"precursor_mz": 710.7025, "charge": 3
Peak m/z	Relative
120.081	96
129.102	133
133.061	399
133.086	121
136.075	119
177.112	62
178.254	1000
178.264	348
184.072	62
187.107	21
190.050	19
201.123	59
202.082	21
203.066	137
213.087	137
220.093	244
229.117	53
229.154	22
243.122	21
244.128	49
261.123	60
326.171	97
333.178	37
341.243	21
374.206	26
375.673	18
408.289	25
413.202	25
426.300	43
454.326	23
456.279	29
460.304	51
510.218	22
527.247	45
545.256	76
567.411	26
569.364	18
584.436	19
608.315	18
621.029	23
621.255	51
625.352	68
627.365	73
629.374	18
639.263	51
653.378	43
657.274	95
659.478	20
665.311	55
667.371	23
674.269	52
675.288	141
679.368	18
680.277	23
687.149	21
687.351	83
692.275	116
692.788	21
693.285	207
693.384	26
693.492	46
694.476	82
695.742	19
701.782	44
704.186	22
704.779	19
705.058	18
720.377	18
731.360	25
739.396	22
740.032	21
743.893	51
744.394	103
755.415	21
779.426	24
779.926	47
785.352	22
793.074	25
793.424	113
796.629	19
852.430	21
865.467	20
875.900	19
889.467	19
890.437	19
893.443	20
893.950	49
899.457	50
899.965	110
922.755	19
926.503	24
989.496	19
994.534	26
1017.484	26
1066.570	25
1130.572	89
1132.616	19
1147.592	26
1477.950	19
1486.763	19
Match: YPLPHM(+15.99)YVIKDLVPDLSN
ID confidence: near certain
Modified residues: oxidation on M6
Matched intensity: 29%
Protein match: Succinate dehydrogenase [ubiquinone] iron-sulfur subunit, mitochondrial (SDHB, P21912)
Observed mass: 2129.086 Da
Peak annotations:
y1: 133.061
y2: 220.093
y3: 333.178
y5: 545.256
b2: 261.123
b3: 374.206
b5: 608.315
b8: 1017.484
b9: 1130.572
b11²⁺: 687.351
b12: 1486.763
b12²⁺: 743.893
b13²⁺: 793.424
b15²⁺: 899.457
y2-H2O: 202.082
y2-NH3: 203.066
y5-H2O: 527.247
y7-H2O: 739.396
y12-H2O²⁺: 679.368
b9-CH4SO: 1066.570
a8: 989.496
int(PDL): 326.171
int(PDLS): 413.202
int(VIKD): 456.279
Imm-Y: 136.075

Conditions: Material from Homo sapiens was analysed. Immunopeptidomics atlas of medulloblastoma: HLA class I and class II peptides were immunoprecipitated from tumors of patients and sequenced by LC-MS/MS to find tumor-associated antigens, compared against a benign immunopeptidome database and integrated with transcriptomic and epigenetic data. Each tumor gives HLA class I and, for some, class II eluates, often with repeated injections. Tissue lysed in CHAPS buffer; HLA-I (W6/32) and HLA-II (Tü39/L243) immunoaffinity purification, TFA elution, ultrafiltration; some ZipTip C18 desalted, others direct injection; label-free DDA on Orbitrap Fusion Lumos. The sample: material: brain tumor tissue; clinical group: medulloblastoma; extract: HLA class II immunoprecipitation (Tü39 and L243). Enzyme: none (no digestion step). Fragmentation: HCD; instrument: Orbitrap Fusion Lumos.